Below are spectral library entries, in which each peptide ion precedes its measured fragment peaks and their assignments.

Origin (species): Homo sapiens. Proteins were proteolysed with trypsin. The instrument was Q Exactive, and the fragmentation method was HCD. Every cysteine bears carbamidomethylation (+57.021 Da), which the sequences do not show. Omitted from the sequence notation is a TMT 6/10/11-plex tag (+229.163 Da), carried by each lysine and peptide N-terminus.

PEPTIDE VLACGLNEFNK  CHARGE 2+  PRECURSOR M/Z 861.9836
230.1701(100%) = intact tag; 329.2386(48%) = b1; 442.3226(36%) = b2; 301.2437(34%) = a1
376.2755(22%) = y1; 513.3603(21%) = b3; 1568.8412(18%); 1394.7277(18%) = y10
1565.8326(17%); 637.3875(17%) = y3; 1281.6425(15%) = y9; 1210.6075(15%) = y8
730.4114(13%) = b5; 1086.5784(13%) = b8; 880.4730(13%) = y5; 490.3186(12%) = y2
1567.8406(11%); 673.3896(11%) = b4; 1050.5774(10%) = y7; 957.5375(9%) = b7
248.1803(8%); 843.4974(8%) = b6; 1564.8365(7%); 645.3979(7%) = a4
766.4289(7%) = y4; 273.2123(7%); 815.5008(6%) = a6; 414.3280(6%) = a2
1348.6785(6%); 188.1595(5%); 381.1641(5%); 993.5570(5%) = y6
613.3865(5%); 1233.6447(5%) = b9; 175.1189(5%); 1493.7957(4%)
1347.6919(4%) = b10; 186.1528(4%); 1058.5825(4%) = a8; 593.2430(4%)
1193.5852(4%) = y8-NH3; 852.9775(4%) = p-H2O^2; 485.3640(3%) = a3; 542.3508(3%)
328.2542(3%); 229.1667(3%); 173.1495(3%); 176.1594(3%)
313.2432(3%); 748.4190(3%) = y4-H2O; 1365.7062(3%); 136.0755(3%)
1548.8098(3%); 120.0808(2%) = imm F; 534.3455(2%); 175.1562(2%)
1550.8052(2%); 678.3348(2%); 929.5490(2%) = a7; 330.2711(1%)
402.1808(1%) = LACG internal; 1018.6077(1%); 471.3117(1%); 1343.7734(1%)
ID confidence: 99%

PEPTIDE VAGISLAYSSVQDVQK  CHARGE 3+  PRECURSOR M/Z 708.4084
841.5353(100%) = b7; 657.4139(74%) = b5; 504.3349(63%) = y2; 136.0759(58%) = imm Y
770.4985(57%) = b6; 376.2759(56%) = y1; 639.4030(48%) = b5-H2O; 230.1704(41%) = intact tag
718.4297(38%) = y4; 603.4036(36%) = y3; 376.7470(35%); 570.3817(30%) = b4
846.4892(30%) = y5; 457.2975(21%) = b3; 752.4877(21%) = b6-H2O; 487.3083(18%) = y2-NH3
320.2054(17%); 829.4630(16%) = y5-NH3; 421.2715(13%); 1160.6501(12%) = b10-H2O
1004.5965(12%) = b8; 329.2390(12%) = b1; 244.0927(11%) = QD internal; 542.3866(9%) = a4
343.1613(9%) = VQD internal; 385.7520(9%); 400.2755(9%) = b2; 486.3255(8%) = y2-H2O
329.2106(6%); 1032.5911(6%) = y7; 828.4774(6%) = y5-H2O; 159.1129(6%) = SV-CO internal
301.2441(6%) = a1; 1119.6196(6%) = y8; 248.1808(6%); 302.1140(5%)
1142.6427(5%); 207.1131(5%); 1091.6263(5%) = b9; 742.5018(5%) = a6
228.1344(5%) = VQ internal; 359.2130(5%); 304.1288(4%); 320.1247(4%)
187.1078(4%) = SV internal; 945.5585(4%) = y6; 251.1030(4%) = YS internal; 226.0824(4%)
840.5331(4%); 298.1400(4%); 414.7421(4%) = y5-H2O^2; 233.0920(4%) = YS-H2O internal
572.3252(4%); 375.2737(4%); 656.4106(4%); 1259.7267(4%) = b11-H2O
315.1668(2%) = SVQ internal; 227.0662(2%); 326.1350(2%); 503.3337(2%)
786.4715(2%); 256.1292(2%); 280.1293(2%); 813.5408(2%) = a7
ID confidence: 99%

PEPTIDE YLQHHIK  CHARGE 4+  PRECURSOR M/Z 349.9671
230.1702(100%) = intact tag; 376.2756(68%) = y1; 393.2336(67%) = b1; 489.3600(40%) = y2
365.2387(35%) = a1; 313.7130(16%) = y3^2; 506.3177(14%) = b2; 634.3762(11%) = b3
386.1562(11%); 626.4204(11%) = y3; 221.1035(10%); 223.1552(10%) = HI-CO internal
183.1232(10%); 249.0984(9%); 248.1806(9%); 136.0759(8%) = imm Y
392.7403(7%); 437.7583(7%) = y5-NH3^2; 523.3427(7%); 251.1498(7%) = HI internal
275.1244(7%) = HH internal; 188.1595(6%); 358.1621(5%); 771.4355(5%) = b4
220.1190(5%); 258.0982(5%); 387.2339(5%); 743.4427(4%) = a4
473.3287(4%); 478.3221(4%) = a2; 248.1141(4%); 175.1189(4%)
486.2882(4%); 382.2418(4%) = y4^2; 247.1300(4%) = HH-CO internal; 331.2542(3%)
386.2617(3%); 754.4097(2%) = b4-NH3; 176.0818(2%); 203.1831(2%)
186.1528(2%); 229.1669(2%); 173.1497(2%); 320.2256(2%)
370.1988(2%); 175.1562(2%); 157.1254(2%); 202.1087(2%)
406.7375(2%); 726.4133(2%); 365.2178(2%); 324.2104(2%)
440.7537(2%); 230.1823(2%); 359.2496(1%) = y1-NH3; 266.1249(1%) = QH internal
359.2116(1%); 385.1728(1%); 229.1857(1%); 1183.8921(1%)
138.0662(1%); 432.2405(1%); 489.3957(1%); 292.1747(1%)
ID confidence: 99%

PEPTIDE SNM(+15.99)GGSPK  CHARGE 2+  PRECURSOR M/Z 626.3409
594.3424(100%) = p-CH4SO^2; 230.1701(42%) = intact tag; 473.3286(20%) = y2; 359.2126(17%)
248.1804(13%); 1030.5507(12%); 558.8237(12%); 1033.5620(11%)
1032.5620(10%); 403.2495(10%) = a2; 503.2661(9%); 593.8394(7%)
317.2017(7%) = b1; 715.3596(6%) = b6-CH4SO; 674.4036(6%) = y5; 958.5165(6%)
585.8297(5%); 568.2164(5%); 331.2176(5%); 431.2446(5%) = b2
618.8284(4%); 1029.5516(4%); 687.3617(4%); 757.4393(4%) = y6-CH4SO
289.2072(4%) = a1; 585.3364(4%); 628.3260(3%) = b5-CH4SO; 188.1595(3%)
173.1493(3%); 871.4827(2%) = y7-CH4SO; 402.2536(2%); 579.3372(2%)
551.2151(2%); 376.2757(2%) = y1; 514.2835(2%) = b3-CH4SO; 537.2549(2%)
186.1526(1%); 1094.5426(1%); 304.1944(1%); 486.2849(1%)
273.2118(1%); 175.1562(1%); 560.3626(1%) = y3; 1013.5292(1%)
759.5768(1%); 779.3574(1%) = b6; 617.3810(1%) = y4; 947.8943(1%)
360.2438(1%); 608.2388(1%)
ID confidence: 99%

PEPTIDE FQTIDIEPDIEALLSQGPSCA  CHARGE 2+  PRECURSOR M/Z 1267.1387
834.4551(100%) = b5; 1076.5817(83%) = b7; 491.1916(40%) = y5; 947.5424(38%) = b6
434.1708(32%) = y4; 250.0856(30%) = y2; 606.3441(26%) = b3; 455.2129(22%) = DIEP internal
230.1699(21%) = intact tag; 213.0872(18%) = PD internal; 719.4296(17%) = b4; 1288.6600(17%) = b9
505.2969(16%) = b2; 601.2406(15%) = y6-H2O; 377.2377(15%) = b1; 248.0704(14%) = SC internal
326.1708(14%) = PDI internal; 691.4319(8%) = a4; 526.2491(8%) = PDIEA internal; 259.1399(6%)
155.0815(6%) = GP internal; 402.1441(6%) = GPSC internal; 409.2069(5%); 337.1170(5%) = y3
1048.5809(5%) = a7; 2411.1792(5%); 232.0750(5%) = y2-H2O; 233.0584(4%)
1490.9008(4%); 1008.9966(4%); 706.2825(4%) = y7; 353.1456(4%)
298.1751(4%); 370.1727(4%) = SQGP internal; 473.1798(4%) = y5-H2O; 352.1634(4%)
327.1113(4%); 551.7694(4%); 509.7581(4%); 574.0521(4%)
514.1070(3%); 271.2129(3%); 276.9930(3%); 456.1550(3%)
351.1286(3%); 242.1131(3%) = GPS internal; 312.4652(3%); 413.7059(3%)
438.3768(3%); 406.3020(3%); 210.5934(3%); 211.2663(3%)
195.6491(3%); 248.9230(3%); 225.2225(3%); 244.1021(3%)
204.7742(2%); 175.6296(2%); 179.0109(2%); 189.7829(2%)
188.4921(2%); 214.2363(2%); 203.5685(2%); 209.9376(2%)
ID confidence: 99%

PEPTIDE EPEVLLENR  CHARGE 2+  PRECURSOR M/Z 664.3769
230.1702(100%) = intact tag; 969.5369(97%) = y8; 359.2129(74%) = b1; 289.1618(54%) = y2
331.2180(53%) = a1; 797.4607(46%) = b5; 684.3771(41%) = b4; 175.1190(37%) = y1
585.3072(37%) = b3; 1172.6219(30%); 326.1712(27%) = PEV internal; 1170.6177(27%)
376.2760(23%); 248.1806(22%); 272.1355(20%) = y2-NH3; 743.4406(19%) = y6
227.1028(18%) = PE internal; 463.3082(17%); 699.4227(14%); 1039.5829(14%) = b7
1169.6155(13%); 471.3125(13%); 656.3815(13%) = a4; 910.5462(13%) = b6
343.2544(12%); 439.2553(11%) = PEVL internal; 827.4841(11%); 644.3709(11%) = y5
158.0924(9%) = y1-NH3; 570.3815(9%); 576.3924(9%); 199.1078(9%) = PE-CO internal
136.0757(8%); 173.1495(7%); 255.1086(7%); 238.0821(7%)
872.4851(7%) = y7; 952.5062(7%) = y8-NH3; 366.1400(7%); 531.2892(6%) = y4
188.1599(6%); 1154.6086(6%); 315.2593(6%); 229.1667(5%)
1098.5785(5%); 418.2043(5%) = y3; 213.0868(3%); 552.3394(3%) = PEVLL internal
176.1598(3%); 716.4486(3%); 1155.5963(3%); 186.1529(3%)
681.3818(3%) = PEVLLE internal; 120.0810(3%); 1153.6105(3%); 411.2607(3%)
627.3469(3%) = y5-NH3; 1152.5944(3%); 655.8638(3%) = p-NH3^2; 258.1085(3%)
212.1030(3%); 640.3848(3%); 365.2388(3%); 138.0551(3%)
ID confidence: 99%